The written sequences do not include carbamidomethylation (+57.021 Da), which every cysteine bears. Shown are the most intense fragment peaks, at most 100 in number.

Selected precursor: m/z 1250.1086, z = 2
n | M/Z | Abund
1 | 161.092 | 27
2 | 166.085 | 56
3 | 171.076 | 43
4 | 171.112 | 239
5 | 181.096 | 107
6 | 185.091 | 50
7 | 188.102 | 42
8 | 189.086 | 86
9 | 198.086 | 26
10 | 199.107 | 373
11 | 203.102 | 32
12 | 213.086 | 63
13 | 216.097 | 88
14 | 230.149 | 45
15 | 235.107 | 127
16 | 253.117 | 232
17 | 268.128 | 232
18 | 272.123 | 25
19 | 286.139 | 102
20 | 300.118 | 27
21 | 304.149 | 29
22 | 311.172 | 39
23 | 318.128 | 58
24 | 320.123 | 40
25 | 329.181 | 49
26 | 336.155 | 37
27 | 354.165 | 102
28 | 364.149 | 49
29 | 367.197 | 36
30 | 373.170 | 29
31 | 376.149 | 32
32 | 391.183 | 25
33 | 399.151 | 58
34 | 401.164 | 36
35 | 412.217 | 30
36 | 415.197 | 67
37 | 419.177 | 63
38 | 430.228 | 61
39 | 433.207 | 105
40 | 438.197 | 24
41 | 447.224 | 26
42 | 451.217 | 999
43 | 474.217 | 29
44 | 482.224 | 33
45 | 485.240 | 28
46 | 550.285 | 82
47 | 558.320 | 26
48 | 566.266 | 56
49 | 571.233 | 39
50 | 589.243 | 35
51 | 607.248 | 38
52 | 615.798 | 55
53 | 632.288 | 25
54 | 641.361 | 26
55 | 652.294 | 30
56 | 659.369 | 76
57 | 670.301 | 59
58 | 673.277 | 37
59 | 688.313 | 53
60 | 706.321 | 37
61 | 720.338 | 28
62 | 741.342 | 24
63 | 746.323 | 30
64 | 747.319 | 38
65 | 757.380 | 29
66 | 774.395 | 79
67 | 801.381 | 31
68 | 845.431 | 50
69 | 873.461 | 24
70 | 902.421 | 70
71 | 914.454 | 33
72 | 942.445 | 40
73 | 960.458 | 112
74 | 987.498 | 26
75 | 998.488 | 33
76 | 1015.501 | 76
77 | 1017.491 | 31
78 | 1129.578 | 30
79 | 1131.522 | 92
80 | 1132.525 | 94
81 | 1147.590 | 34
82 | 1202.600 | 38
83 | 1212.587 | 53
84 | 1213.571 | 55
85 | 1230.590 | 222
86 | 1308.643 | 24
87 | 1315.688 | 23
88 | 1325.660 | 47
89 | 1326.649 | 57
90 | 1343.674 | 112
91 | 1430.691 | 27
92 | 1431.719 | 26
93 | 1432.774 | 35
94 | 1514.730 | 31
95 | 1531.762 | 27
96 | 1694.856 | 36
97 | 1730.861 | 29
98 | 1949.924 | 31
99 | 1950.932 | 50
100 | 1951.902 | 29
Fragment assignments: 161.092 internal ST-CO, 166.085 y1, 171.076 internal ST-H2O, 171.112 internal PT-CO, 181.096 internal PT-H2O, 185.091 internal TT-H2O, 188.102 a2, 189.086 internal ST, 198.086 b2-H2O, 199.107 internal PT, 203.102 internal TT, 216.097 b2, 230.149 internal TK, 235.107 y2-H2O, 253.117 y2, 268.128 internal PTS-H2O, 286.139 internal PTS, 300.118 internal TTD-H2O, 304.149 internal TTT, 311.172 b3-H2O, 318.128 internal TTD, 329.181 b3, 336.155 y3-H2O, 354.165 y3, 391.183 internal STTT, 412.217 b4-H2O, 419.177 internal TTTD, 430.228 b4, 433.207 y4-H2O, 451.217 y4, 550.285 y5, 558.320 b5, 615.798 b12++, 641.361 b6-H2O, 659.369 b6, 774.395 b7, 845.431 b8, 942.445 b9-H2O, 960.458 b9, 1131.522 b11, 1132.525 b11 isotope, 1202.600 a12, 1212.587 b12-H2O, 1213.571 b12-NH3, 1230.590 b12, 1315.688 a13, 1325.660 b13-H2O, 1326.649 b13-NH3, 1343.674 b13, 1514.730 b15-NH3, 1531.762 b15, 1949.924 b19, 1950.932 b19 isotope
Hits:
1) NTITKTDADGNVISTTTTDVPTSF, probability 0.99
Elemental formula: C105H171N27O43; Theoretical neutral mass: 2498.2024 Da; Precursor mass error: +0.1 ppm; Share of listed intensity explained: 74%; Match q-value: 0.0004; Organism: Flavobacterium johnsoniae; Cleavage: one end was not made by the enzyme; Residues the ladder does not order: N1-T2, G10-N11, S14-T15, T16-D19

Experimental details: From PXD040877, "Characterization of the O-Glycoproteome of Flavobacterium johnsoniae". organism=Flavobacterium johnsoniae UW101. Conditions of this sample: strain: UW101; extract: SDS-PAGE gel bands, trypsin digest. Peptides were generated by digestion with trypsin. MS instrument: Orbitrap Fusion Lumos.